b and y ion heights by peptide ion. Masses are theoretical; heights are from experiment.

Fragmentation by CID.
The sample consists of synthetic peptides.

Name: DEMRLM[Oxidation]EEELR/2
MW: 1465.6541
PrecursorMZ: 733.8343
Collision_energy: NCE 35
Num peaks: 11
288.203 47 y(2)
417.246 13 y(3)
532.218 7 b(4)
546.288 20 y(4)
611.800 100 y(9)(2+)
645.302 33 b(5)
676.321 53 y(10)(2+)
921.380 13 b(7)
935.450 13 y(7)
1050.423 7 b(8)
1179.466 27 b(9)

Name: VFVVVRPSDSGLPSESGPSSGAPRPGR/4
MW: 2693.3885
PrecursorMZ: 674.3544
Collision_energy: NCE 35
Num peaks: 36
350.729 3 b(6)(2+)
480.239 49 y(15)(3+)
491.265 2 y(10)(2+)
517.934 2 y(16)(3+)
519.776 6 y(11)(2+)
543.801 3 b(10)(2+)
544.349 2 b(5)
563.292 12 y(12)(2+)
572.311 5 b(11)(2+)
604.294 3 y(19)(3+)
627.813 7 y(13)(2+)
628.854 34 b(12)(2+)
653.384 5 y(6)
665.656 24 y(21)(3+)
700.450 36 b(6)
719.855 100 y(15)(2+)
720.896 24 b(14)(2+)
750.712 1 y(23)(3+)
776.397 5 y(16)(2+)
783.735 2 y(24)(3+)
785.417 4 b(15)(2+)
789.408 2 b(24)(3+)
804.908 8 y(17)(2+)
816.758 3 y(25)(3+)
821.759 2 b(25)(3+)
828.933 5 b(16)(2+)
840.766 1 b(26)(3+)
848.424 5 y(18)(2+)
857.444 2 b(17)(2+)
865.781 1 y(26)(3+)
905.970 4 b(18)(2+)
949.486 3 b(19)(2+)
997.980 18 y(21)(2+)
999.562 1 b(9)
1143.616 5 b(11)
1256.700 4 b(12)

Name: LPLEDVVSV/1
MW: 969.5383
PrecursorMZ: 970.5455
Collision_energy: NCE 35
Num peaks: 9
324.228 2 b(3)
453.271 8 b(4)
518.282 1 y(5)
568.298 20 b(5)
647.325 1 y(6)
667.366 60 b(6)
766.435 100 b(7)
853.467 19 b(8)
857.461 4 y(8)

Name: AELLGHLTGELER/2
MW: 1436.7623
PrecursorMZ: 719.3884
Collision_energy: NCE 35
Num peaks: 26
304.162 2 y(2)
314.171 16 b(3)
417.246 12 y(3)
418.237 2 b(8)(2+)
427.255 3 b(4)
477.754 23 y(8)(2+)
484.277 2 b(5)
506.265 21 y(9)(2+)
546.288 4 y(4)
562.807 32 y(10)(2+)
603.310 36 y(5)
619.349 76 y(11)(2+)
621.336 31 b(6)
683.870 11 y(12)(2+)
704.357 74 y(6)
734.420 22 b(7)
817.441 69 y(7)
835.467 14 b(8)
892.489 3 b(9)
954.500 40 y(8)
1011.522 100 y(9)
1021.531 11 b(10)
1124.606 16 y(10)
1134.615 4 b(11)
1237.690 3 y(11)
1263.658 8 b(12)

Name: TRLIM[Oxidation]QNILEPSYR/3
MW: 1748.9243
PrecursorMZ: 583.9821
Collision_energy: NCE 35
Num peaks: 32
175.119 2 y(1)
258.156 2 b(2)
261.637 9 y(4)(2+)
326.158 2 y(5)(2+)
338.182 1 y(2)
371.240 1 b(3)
380.213 1 b(6)(2+)
382.701 10 y(6)(2+)
425.214 4 y(3)
437.234 17 b(7)(2+)
439.243 2 y(7)(2+)
484.324 8 b(4)
493.776 94 b(8)(2+)
496.264 3 y(8)(2+)
522.267 69 y(4)
550.318 31 b(9)(2+)
560.293 4 y(9)(2+)
614.840 72 b(10)(2+)
631.360 3 b(5)
633.811 4 y(10)(2+)
651.310 47 y(5)
663.366 1 b(11)(2+)
706.882 1 b(12)(2+)
746.895 4 y(12)(2+)
759.418 3 b(6)
764.394 100 y(6)
788.414 1 b(13)(2+)
873.461 8 b(7)
877.478 5 y(7)
986.545 10 b(8)
1099.629 2 b(9)
1228.672 2 b(10)

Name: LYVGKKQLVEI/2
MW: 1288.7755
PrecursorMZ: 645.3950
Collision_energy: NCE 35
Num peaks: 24
261.145 8 y(2)
277.155 46 b(2)
360.213 13 y(3)
376.223 17 b(3)
429.276 7 y(7)(2+)
433.245 27 b(4)
457.787 24 y(8)(2+)
465.792 4 b(8)(2+)
473.297 2 y(4)
507.321 65 y(9)(2+)
515.326 25 b(9)(2+)
561.340 9 b(5)
579.848 85 b(10)(2+)
588.853 100 y(10)(2+)
601.356 14 y(5)
689.434 6 b(6)
729.451 15 y(6)
817.493 9 b(7)
857.545 36 y(7)
914.567 49 y(8)
930.577 47 b(8)
1013.635 25 y(9)
1029.646 64 b(9)
1158.688 3 b(10)

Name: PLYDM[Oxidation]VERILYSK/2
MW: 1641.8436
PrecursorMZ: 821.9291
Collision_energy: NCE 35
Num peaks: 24
397.208 57 y(3)
489.234 57 b(4)
510.292 43 y(4)
510.745 29 b(8)(2+)
567.287 100 b(9)(2+)
623.376 71 y(5)
635.329 29 y(10)(2+)
705.360 29 b(11)(2+)
716.861 86 y(11)(2+)
735.338 29 b(6)
748.876 43 b(12)(2+)
773.403 43 y(12)(2+)
779.477 71 y(6)
864.381 29 b(7)
908.520 29 y(7)
1007.588 14 y(8)
1020.482 29 b(8)
1133.566 43 b(9)
1154.624 57 y(9)
1246.650 100 b(10)
1269.651 14 y(10)
1409.713 100 b(11)
1432.714 29 y(11)
1496.745 29 b(12)

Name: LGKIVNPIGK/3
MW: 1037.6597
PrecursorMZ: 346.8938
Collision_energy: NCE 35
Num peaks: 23
147.113 4 y(1)
171.113 3 b(2)
204.134 10 y(2)
207.639 40 y(4)(2+)
256.184 5 b(5)(2+)
264.661 7 y(5)(2+)
299.208 6 b(3)
313.205 27 b(6)(2+)
314.195 2 y(6)(2+)
317.218 8 y(3)
361.732 7 b(7)(2+)
370.737 2 y(7)(2+)
412.292 2 b(4)
414.271 65 y(4)
418.274 3 b(8)(2+)
434.784 16 y(8)(2+)
446.784 2 b(9)(2+)
463.295 100 y(9)(2+)
511.360 9 b(5)
528.314 5 y(5)
625.403 11 b(6)
627.382 2 y(6)
740.466 2 y(7)

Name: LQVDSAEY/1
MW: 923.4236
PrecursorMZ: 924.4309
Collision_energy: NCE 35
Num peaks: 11
311.124 1 y(2)
341.218 4 b(3)
382.161 2 y(3)
456.245 11 b(4)
469.193 1 y(4)
543.277 9 b(5)
584.220 5 y(5)
614.314 38 b(6)
683.288 23 y(6)
743.357 100 b(7)
811.347 2 y(7)

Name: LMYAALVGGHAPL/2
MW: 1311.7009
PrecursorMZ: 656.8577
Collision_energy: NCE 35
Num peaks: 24
229.155 25 y(2)
300.192 10 y(3)
408.195 13 b(3)
437.251 9 y(4)
479.232 9 b(4)
494.272 22 y(5)
507.265 11 b(10)(2+)
534.795 5 y(11)(2+)
542.784 23 b(11)(2+)
550.269 36 b(5)
551.294 100 y(6)
591.310 22 b(12)(2+)
600.316 13 y(12)(2+)
650.362 17 y(7)
663.353 15 b(6)
762.422 72 b(7)
763.446 73 y(8)
819.443 23 b(8)
834.483 25 y(9)
876.465 5 b(9)
905.520 31 y(10)
1013.524 19 b(10)
1068.584 1 y(11)
1084.561 78 b(11)

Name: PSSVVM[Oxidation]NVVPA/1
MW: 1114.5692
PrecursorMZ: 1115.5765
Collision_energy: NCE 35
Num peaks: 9
470.261 2 b(5)
617.296 2 b(6)
646.323 1 y(6)
731.339 2 b(7)
745.391 2 y(7)
830.408 25 b(8)
929.476 100 b(9)
931.492 1 y(9)
1026.529 3 b(10)